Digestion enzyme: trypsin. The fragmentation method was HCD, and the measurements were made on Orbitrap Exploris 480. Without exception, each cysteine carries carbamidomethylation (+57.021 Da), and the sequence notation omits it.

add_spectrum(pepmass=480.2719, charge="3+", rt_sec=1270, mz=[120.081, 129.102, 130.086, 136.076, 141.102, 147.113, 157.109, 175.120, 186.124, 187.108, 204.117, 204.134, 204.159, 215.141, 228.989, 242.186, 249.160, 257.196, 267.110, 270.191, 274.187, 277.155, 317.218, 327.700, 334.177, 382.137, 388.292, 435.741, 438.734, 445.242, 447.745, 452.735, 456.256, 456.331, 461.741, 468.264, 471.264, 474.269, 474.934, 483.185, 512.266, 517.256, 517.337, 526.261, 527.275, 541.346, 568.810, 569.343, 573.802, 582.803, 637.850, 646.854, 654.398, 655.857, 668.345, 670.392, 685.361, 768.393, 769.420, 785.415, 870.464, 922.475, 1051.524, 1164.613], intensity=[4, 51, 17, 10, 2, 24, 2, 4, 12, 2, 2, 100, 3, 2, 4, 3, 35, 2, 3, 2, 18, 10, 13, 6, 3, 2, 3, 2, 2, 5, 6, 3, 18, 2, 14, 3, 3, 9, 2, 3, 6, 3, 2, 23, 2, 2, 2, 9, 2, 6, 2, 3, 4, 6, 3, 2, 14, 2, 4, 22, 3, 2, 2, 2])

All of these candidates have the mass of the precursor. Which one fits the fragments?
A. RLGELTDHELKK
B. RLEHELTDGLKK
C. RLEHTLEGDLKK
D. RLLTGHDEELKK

Answer: A
Per candidate, the matched b and y ions number 20 for A, 8 for B, 8 for C and 12 for D.

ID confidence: firm
Marked peaks: y1 147.113; y3 388.292; y4 517.337; y5 654.398; y5^2 327.700; y6 769.420; y7 870.464; y7^2 435.741; b2 270.191; b4 456.256; b5 569.343; b6 670.392; b7 785.415; b8 922.475; b8^2 461.741; b9 1051.524; b9^2 526.261; b10 1164.613; b10^2 582.803; b11^2 646.854; y1-H2O 129.102; y1-NH3 130.086; y2-H2O 257.196; b7-NH3 768.393; b8-H2O^2 452.735; b9-H2O^2 517.256; b10-H2O^2 573.802; b11-H2O^2 637.850; a5 541.346; precursor-H2O^3 474.269; DHE internal 382.137; TDHE internal 483.185